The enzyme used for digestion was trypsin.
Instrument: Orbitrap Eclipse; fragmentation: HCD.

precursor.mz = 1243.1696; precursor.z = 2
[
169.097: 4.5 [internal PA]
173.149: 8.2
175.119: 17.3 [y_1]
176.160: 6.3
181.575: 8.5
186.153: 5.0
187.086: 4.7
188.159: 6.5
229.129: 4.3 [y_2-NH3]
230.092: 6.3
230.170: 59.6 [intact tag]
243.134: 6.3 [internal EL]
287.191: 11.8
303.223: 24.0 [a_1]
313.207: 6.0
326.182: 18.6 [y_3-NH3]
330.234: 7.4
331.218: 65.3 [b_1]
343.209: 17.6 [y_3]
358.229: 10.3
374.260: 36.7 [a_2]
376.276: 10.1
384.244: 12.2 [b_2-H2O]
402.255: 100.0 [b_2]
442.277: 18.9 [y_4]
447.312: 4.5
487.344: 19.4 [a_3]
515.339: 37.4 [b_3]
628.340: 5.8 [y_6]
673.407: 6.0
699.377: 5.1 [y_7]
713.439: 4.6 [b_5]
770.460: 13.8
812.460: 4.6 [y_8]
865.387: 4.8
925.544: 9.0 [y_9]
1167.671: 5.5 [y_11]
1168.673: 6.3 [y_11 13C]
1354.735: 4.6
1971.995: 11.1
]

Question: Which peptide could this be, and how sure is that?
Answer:
1) [TMT6plex]-TALPTSGSSTGELELLAGEVPAR, probability 98%